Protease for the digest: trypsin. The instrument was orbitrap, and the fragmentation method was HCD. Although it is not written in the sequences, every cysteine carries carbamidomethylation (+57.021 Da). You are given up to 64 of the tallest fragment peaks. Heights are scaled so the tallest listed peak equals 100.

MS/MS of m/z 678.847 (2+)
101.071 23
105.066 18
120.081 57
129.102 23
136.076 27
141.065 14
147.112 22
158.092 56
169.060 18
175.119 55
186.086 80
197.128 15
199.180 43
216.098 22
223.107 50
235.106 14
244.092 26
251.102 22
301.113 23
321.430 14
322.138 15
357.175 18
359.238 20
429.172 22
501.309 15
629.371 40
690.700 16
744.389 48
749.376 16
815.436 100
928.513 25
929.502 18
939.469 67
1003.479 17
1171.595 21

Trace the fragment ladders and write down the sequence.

For precursor m/z 678.847 and charge 2+: neutral mass 1355.679 Da.

From a start of water plus a proton (19.018), the y ions read from the C-terminal end:
y1 175.119: +156.101 = R
y3 359.238: +184.119 = a mass that would fit A + L/I
y5 501.309: +142.071 = possibly A + A
y6 629.371: +128.062 = Q
y7 744.389: +115.018 = D
y8 815.436: +71.047 = A
y9 928.513: +113.077 = L/I
y11 1171.595: +243.082 = a mass that would fit D + Q, or E + N, or G + W
Gap from the last y ion to MH+: 185.09 = a mass that would fit A + N, or G + Q

With a proton (1.007) as the starting point, the b ladder from the N-terminus reads:
b2 186.086: +185.079 = a mass that would fit A + N, or G + Q
b3 301.113: +115.027 = D
b4 429.172: +128.059 = Q

From these steps alone: [gap 185.079]DQLADQ[gap 142.071][gap 184.119]R. Any L could be I.

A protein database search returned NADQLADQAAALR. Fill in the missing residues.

- NA: calculated 185.080, observed 185.079
- AA: calculated 142.074, observed 142.071
- AL: calculated 184.121, observed 184.119
Calculated mass 1355.679 Da; observed 1355.679 Da.

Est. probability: 99%
Ions assigned: 815.44 y(8)+ | 186.09 b(2)+ | 158.09 a(2)+ | 175.12 y(1)+ | 744.39 y(7)+ | 629.37 y(6)+ | 244.09 internal DQ | 928.51 y(9)+ | 301.11 b(3)+ | 101.07 Imm-Q | 216.10 internal DQ-CO | 429.17 b(4)+ | 1171.60 y(11)+ | 359.24 y(3)+ | 357.18 internal DQL | 169.06 b(2)-NH3+ | 501.31 y(5)+